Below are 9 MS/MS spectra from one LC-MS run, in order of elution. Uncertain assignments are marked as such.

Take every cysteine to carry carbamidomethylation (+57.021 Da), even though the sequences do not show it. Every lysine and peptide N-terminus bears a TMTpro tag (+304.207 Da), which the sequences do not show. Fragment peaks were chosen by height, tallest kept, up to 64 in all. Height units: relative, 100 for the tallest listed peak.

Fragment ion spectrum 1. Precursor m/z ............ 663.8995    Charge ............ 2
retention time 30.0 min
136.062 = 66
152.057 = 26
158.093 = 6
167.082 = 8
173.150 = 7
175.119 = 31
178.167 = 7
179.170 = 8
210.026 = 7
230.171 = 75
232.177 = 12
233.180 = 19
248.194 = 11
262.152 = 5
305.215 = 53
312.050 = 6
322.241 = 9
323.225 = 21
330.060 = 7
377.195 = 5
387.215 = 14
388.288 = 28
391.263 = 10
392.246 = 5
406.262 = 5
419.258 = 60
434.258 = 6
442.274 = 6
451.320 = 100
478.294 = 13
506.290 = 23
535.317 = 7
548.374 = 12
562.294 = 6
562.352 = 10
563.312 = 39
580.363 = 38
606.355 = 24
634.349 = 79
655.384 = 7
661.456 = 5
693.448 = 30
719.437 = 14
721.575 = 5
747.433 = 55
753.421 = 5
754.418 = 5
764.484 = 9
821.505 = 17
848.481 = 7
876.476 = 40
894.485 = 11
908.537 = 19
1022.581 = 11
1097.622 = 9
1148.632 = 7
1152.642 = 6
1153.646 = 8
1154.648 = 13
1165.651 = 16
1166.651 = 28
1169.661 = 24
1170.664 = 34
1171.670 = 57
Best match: SNGAIQ(deam)K
Est. probability: 99%
Other candidates: nothing close
Formula: C45[13C]14H101N11[15N]4O18
Cleavages seen: 6 of 6
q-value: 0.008
Marked peaks: [(305.215, "tag ion"), (392.246, "b1+"), (451.320, "y1+"), (478.294, "a2+"), (506.290, "b2+"), (535.317, "a3+"), (562.352, "y2-H2O+"), (563.312, "b3+"), (580.363, "y2+"), (606.355, "a4+"), (634.349, "b4+"), (655.384, "precursor-NH3++"), (693.448, "y3+"), (719.437, "a5+"), (747.433, "b5+"), (764.484, "y4+"), (821.505, "y5+"), (848.481, "a6+"), (876.476, "b6+")]

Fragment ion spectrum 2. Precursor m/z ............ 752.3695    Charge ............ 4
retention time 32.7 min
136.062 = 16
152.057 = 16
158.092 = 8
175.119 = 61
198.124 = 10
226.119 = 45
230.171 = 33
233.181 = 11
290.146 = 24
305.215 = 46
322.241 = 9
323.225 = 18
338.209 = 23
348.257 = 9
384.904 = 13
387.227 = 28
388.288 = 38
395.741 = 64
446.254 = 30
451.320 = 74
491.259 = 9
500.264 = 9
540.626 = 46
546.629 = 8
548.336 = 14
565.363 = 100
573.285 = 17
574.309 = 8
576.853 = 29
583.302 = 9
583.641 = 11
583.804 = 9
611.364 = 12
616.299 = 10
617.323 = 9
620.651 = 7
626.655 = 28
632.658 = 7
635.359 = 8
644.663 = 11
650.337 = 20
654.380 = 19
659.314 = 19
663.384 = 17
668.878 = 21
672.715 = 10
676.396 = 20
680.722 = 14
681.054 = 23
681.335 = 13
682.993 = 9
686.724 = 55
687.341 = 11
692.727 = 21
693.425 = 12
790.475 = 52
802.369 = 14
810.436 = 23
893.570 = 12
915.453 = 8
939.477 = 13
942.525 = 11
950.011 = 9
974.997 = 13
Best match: RSKGDS(ph)DVS(ph)DEEAAPQNK picked at isotope +1
Est. probability: 90%
Other candidates: nothing close
Formula: C100[13C]21H202N28[15N]6O49P2
Cleavages seen: 5 of 17
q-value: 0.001
Marked peaks: [(305.215, "tag ion"), (384.904, "b5+++"), (387.227, "y4-NH3++"), (395.741, "y4++"), (451.320, "y1+"), (548.336, "y2-NH3+"), (565.363, "y2+"), (576.853, "b5++"), (611.364, "b6-H3PO4++"), (668.878, "b7-H3PO4++"), (676.396, "y3-NH3+"), (693.425, "y3+"), (790.475, "y4+")]

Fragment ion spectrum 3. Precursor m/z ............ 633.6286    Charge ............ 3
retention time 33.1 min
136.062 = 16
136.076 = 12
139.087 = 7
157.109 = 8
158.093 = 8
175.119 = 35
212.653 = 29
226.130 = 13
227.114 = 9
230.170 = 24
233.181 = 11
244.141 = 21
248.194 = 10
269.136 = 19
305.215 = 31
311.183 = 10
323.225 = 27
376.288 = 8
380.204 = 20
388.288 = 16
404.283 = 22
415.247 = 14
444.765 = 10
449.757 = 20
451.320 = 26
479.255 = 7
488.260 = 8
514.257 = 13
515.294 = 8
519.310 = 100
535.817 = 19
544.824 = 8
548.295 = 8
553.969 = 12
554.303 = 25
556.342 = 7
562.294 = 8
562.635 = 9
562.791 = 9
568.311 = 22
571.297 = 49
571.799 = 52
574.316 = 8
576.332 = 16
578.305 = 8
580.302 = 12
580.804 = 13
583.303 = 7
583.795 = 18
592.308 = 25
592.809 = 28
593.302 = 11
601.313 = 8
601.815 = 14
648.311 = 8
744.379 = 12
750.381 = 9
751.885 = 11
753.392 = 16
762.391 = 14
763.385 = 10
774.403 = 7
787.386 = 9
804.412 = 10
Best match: VDGPRS(ph)PSYGRS(ph)R picked at isotope +1
Est. probability: 50%
Other candidates: something else (50%)
Marked peaks: [(136.076, "imm(Y)"), (157.109, "y1-H2O+"), (158.093, "y1-NH3+"), (175.119, "y1+"), (244.141, "y2-H3PO4+"), (305.215, "tag ion"), (311.183, "int. GPR"), (376.288, "a1+"), (404.283, "b1+"), (415.247, "b5++"), (449.757, "b6-H3PO4++"), (519.310, "b2+"), (576.332, "b3+"), (804.412, "y7-H3PO4+")]

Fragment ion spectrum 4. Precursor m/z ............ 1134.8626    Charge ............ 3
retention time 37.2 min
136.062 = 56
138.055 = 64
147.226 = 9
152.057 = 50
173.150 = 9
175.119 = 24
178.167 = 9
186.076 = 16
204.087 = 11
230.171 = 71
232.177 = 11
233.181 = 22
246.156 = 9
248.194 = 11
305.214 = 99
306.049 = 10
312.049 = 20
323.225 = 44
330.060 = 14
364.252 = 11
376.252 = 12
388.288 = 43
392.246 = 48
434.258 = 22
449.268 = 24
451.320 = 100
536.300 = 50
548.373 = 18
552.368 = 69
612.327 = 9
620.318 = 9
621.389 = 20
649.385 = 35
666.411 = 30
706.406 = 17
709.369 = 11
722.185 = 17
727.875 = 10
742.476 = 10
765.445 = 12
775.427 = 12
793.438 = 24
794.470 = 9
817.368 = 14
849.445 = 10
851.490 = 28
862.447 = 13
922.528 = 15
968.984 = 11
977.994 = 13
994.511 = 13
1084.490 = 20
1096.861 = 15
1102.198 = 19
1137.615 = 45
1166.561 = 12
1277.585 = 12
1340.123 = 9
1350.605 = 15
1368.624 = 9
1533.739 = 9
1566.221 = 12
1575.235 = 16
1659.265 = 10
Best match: SGSLGSSNGDSDTEREVS(ph)DSQAGQNTK picked at isotope +1
Est. probability: 75%
Other candidates: SGSLGSSNGDS(ph)DTEREVSDSQAGQNTK picked at isotope +1 (15%); SGSLGSSNGDSDT(ph)EREVSDSQAGQNTK picked at isotope +1 (5%)
The doubt is over which residue is modified.
Marked peaks for the leading candidate: [(305.214, "tag ion"), (364.252, "a1+"), (392.246, "b1+"), (449.268, "b2+"), (451.320, "y1+"), (536.300, "b3+"), (552.368, "y2+"), (621.389, "a4+"), (649.385, "b4+"), (666.411, "y3+"), (706.406, "b5+"), (765.445, "a6+"), (775.427, "b6-H2O+"), (793.438, "b6+"), (794.470, "y4+"), (851.490, "y5+"), (922.528, "y6+"), (994.511, "b8+"), (1137.615, "y8+"), (1166.561, "b10+"), (1350.605, "b12-H2O+"), (1368.624, "b12+")]

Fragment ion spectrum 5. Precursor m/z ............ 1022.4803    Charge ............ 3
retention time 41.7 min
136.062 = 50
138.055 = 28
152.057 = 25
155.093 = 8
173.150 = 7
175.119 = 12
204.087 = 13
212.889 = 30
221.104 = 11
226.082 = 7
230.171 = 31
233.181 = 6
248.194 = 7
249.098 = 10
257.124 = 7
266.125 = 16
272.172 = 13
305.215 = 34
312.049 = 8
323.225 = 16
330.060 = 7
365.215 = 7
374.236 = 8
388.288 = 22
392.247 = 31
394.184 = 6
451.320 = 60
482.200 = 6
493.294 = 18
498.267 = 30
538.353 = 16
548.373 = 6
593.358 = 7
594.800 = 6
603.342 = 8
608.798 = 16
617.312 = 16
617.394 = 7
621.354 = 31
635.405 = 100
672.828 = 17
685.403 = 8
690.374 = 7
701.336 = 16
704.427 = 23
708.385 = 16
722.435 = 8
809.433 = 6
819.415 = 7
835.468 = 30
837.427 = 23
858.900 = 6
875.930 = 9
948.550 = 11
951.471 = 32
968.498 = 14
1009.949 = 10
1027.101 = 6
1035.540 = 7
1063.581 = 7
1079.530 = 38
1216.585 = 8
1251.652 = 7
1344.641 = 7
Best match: STQSENQHQGAQDTSDLMS(ph)PSK picked at isotope +1
Est. probability: 99%
Other candidates: nothing close
Formula: C109[13C]14H201N32[15N]4O50PS
Cleavages seen: 14 of 21
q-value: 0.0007
Marked peaks: [(257.124, "int. QGA"), (266.125, "int. QH"), (305.215, "tag ion"), (392.247, "b1+"), (394.184, "int. QHQ"), (451.320, "y1+"), (493.294, "b2+"), (538.353, "y2+"), (593.358, "a3+"), (603.342, "b3-H2O+"), (608.798, "b8++"), (617.394, "y3-H2O+"), (621.354, "b3+"), (635.405, "y3+"), (672.828, "b9++"), (690.374, "b4-H2O+"), (701.336, "b10++"), (704.427, "y4-H3PO4+"), (708.385, "b4+"), (809.433, "a5+"), (819.415, "b5-H2O+"), (835.468, "y5-H3PO4+"), (837.427, "b5+"), (875.930, "y14-H3PO4++"), (948.550, "y6-H3PO4+"), (951.471, "b6+"), (1009.949, "b16++"), (1063.581, "y7-H3PO4+"), (1079.530, "b7+"), (1216.585, "b8+"), (1251.652, "y9-H3PO4+"), (1344.641, "b9+")]

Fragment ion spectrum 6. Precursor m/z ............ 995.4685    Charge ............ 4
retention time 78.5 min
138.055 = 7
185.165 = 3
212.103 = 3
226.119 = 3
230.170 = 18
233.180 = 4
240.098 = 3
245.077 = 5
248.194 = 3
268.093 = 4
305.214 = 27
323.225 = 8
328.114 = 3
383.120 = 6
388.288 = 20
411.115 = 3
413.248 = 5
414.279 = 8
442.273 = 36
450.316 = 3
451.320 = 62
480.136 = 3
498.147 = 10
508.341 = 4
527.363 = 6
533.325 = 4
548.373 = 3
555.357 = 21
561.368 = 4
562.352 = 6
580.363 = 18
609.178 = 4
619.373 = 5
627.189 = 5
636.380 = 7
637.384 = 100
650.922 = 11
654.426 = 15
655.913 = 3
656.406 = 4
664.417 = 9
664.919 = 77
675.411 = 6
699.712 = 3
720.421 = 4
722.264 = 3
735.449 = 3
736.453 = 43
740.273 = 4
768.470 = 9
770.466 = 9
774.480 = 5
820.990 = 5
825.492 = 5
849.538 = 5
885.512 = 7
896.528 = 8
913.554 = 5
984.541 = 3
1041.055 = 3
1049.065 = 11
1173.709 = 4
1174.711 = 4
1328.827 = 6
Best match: HIVNGAKPNTES(ph)EEIS(ph)S(ph)EDDELVGEK
Est. probability: 95%
Other candidates: nothing close
Formula: C141[13C]21H266N35[15N]6O67P3
Cleavages seen: 15 of 25
Marked peaks: [(212.103, "int. PN"), (245.077, "int. ED"), (305.214, "tag ion"), (413.248, "b5++"), (414.279, "a1+"), (442.273, "b1+"), (451.320, "y1+"), (527.363, "a2+"), (555.357, "b2+"), (561.368, "int. GAK"), (562.352, "y2-H2O+"), (580.363, "y2+"), (619.373, "y3-H2O+"), (637.384, "y3+"), (654.426, "b3+"), (655.913, "b7-H2O++"), (656.406, "b7-NH3++"), (664.919, "b7++"), (675.411, "int. NGAK"), (736.453, "y4+"), (768.470, "b4+"), (770.466, "b9++"), (820.990, "b10++"), (825.492, "b5+"), (849.538, "y5+"), (885.512, "b11++"), (896.528, "b6+"), (984.541, "b13-H3PO4++"), (1049.065, "b14-H3PO4++"), (1328.827, "b7+")]

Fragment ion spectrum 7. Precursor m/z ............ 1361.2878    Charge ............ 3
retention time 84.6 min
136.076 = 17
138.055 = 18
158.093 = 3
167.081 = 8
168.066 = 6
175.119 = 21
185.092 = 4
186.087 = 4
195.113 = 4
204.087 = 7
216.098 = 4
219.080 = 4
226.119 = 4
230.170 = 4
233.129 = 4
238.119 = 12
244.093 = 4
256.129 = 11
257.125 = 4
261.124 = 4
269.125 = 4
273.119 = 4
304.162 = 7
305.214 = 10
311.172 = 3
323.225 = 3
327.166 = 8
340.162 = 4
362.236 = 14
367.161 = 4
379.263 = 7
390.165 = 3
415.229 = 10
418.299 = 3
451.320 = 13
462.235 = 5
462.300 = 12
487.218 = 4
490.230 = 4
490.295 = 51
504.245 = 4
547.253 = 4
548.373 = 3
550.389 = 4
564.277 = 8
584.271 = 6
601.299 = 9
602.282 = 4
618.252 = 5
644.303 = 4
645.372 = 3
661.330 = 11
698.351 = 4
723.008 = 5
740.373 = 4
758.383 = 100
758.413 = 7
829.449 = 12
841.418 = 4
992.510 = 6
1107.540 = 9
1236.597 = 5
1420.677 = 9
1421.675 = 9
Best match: GQPGSAYDGTGQPSAAYLSMSQGAVANANST(ph)PPPYER
Est. probability: 50%
Other candidates: something else (50%)
Marked peaks: [(136.076, "imm(Y)"), (158.093, "y1-NH3+"), (167.081, "int. PS-H2O"), (175.119, "y1+"), (185.092, "int. PS"), (186.087, "int. GQ"), (195.113, "int. PP"), (216.098, "int. SQ"), (219.080, "int. SM"), (226.119, "int. QP"), (233.129, "int. PY-CO"), (238.119, "int. PSA-H2O"), (256.129, "int. PSA"), (257.125, "int. QGA"), (261.124, "int. PY"), (273.119, "int. SQG"), (304.162, "y2+"), (305.214, "tag ion"), (327.166, "int. PSAA"), (362.236, "b1+"), (390.165, "int. PYE"), (462.300, "a2+"), (487.218, "int. PPYE"), (490.230, "int. PSAAY"), (490.295, "b2+"), (547.253, "y4-NH3+"), (564.277, "y4+"), (584.271, "int. PPPYE"), (644.303, "y5-NH3+"), (661.330, "y5+"), (740.373, "y6-H2O+"), (758.383, "y6+"), (841.418, "y7-H3PO4+")]

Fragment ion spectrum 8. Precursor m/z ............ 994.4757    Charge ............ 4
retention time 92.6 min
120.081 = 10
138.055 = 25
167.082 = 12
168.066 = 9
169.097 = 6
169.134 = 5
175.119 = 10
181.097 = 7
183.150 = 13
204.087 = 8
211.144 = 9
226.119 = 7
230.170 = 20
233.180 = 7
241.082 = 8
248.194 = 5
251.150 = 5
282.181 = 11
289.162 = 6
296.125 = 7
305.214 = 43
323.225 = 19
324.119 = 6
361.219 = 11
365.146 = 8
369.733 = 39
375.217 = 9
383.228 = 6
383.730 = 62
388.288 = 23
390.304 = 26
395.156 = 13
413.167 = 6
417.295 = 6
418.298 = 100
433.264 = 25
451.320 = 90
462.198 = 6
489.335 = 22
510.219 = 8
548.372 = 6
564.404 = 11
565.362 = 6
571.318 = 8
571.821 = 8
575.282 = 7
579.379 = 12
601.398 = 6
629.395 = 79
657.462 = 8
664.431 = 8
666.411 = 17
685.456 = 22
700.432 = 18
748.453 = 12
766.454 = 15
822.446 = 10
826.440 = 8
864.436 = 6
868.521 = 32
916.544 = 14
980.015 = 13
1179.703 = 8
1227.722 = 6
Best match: IPNHVFEIDEDCEKDEDS(ph)SSLCSQK picked at isotope +1
Est. probability: 35%
Other candidates: IPNHVFEIDEDCEKDEDSS(ph)SLCSQK picked at isotope +1 (30%); IPNHVFEIDEDCEKDEDSSS(ph)LCSQK picked at isotope +1 (25%)
The doubt is over which residue is modified.
Marked peaks for the leading candidate: [(120.081, "imm(F)"), (305.214, "tag ion"), (375.217, "b4-NH3++"), (383.730, "b4++"), (390.304, "a1+"), (418.298, "b1+"), (433.264, "b5++"), (451.320, "y1+"), (571.318, "b7++"), (571.821, "b7++ 13C"), (579.379, "y2+"), (601.398, "a3+"), (629.395, "b3+"), (666.411, "y3+"), (766.454, "b4+"), (826.440, "y4+")]

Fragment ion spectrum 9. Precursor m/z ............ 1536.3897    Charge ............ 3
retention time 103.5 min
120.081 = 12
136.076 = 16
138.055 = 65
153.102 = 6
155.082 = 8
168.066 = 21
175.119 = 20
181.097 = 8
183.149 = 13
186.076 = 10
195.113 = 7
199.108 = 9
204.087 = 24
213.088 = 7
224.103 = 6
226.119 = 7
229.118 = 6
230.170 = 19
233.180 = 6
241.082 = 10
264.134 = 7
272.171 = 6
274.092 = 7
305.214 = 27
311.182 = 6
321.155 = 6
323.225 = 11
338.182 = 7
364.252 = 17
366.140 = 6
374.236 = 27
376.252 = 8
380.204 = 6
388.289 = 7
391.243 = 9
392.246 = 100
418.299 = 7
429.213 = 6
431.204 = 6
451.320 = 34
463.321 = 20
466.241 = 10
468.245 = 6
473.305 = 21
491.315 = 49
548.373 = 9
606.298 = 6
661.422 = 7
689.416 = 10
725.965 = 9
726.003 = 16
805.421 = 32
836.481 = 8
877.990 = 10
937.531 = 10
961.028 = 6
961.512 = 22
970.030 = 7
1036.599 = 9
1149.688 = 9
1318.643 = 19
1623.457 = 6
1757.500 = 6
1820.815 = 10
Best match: SVPTFTVIPEGPRS(ph)PS(ph)PLM(ox)VVDNEEEPMEGVPLEQYR picked at isotope +1
Est. probability: 50%
Other candidates: SVPTFTVIPEGPRS(ph)PS(ph)PLM(ox)VVDN(deam)EEEPMEGVPLEQYR (15%); SVPTFTVIPEGPRS(ph)P(ox)S(ph)PLMVVDNEEEPMEGVPLEQYR picked at isotope +1 (10%); SVPTFTVIPEGPRS(ph)PS(ph)P(ox)LMVVDNEEEPMEGVPLEQYR picked at isotope +1 (10%); something else (15%)
Marked peaks for the leading candidate: [(120.081, "imm(F)"), (136.076, "imm(Y)"), (155.082, "int. GP"), (175.119, "y1+"), (181.097, "int. PT-H2O"), (199.108, "int. PT"), (305.214, "tag ion"), (311.182, "int. GPR"), (321.155, "y2-NH3+"), (338.182, "y2+"), (364.252, "a1+"), (392.246, "b1+"), (463.321, "a2+"), (466.241, "y3+"), (468.245, "int. PLEQ"), (473.305, "b2-H2O+"), (491.315, "b2+"), (661.422, "a4+"), (689.416, "b4+"), (805.421, "y6+"), (836.481, "b5+"), (877.990, "b14-H3PO4++"), (937.531, "b6+"), (961.512, "y8+"), (1036.599, "b7+"), (1149.688, "b8+"), (1318.643, "y11+")]

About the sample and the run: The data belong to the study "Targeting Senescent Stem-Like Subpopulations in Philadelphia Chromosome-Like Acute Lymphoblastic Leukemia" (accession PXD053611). Source species: Mus musculus. The protein sample was treated with trypsin for digestion. Fragmentation was carried out by HCD, with Q Exactive HF as the instrument.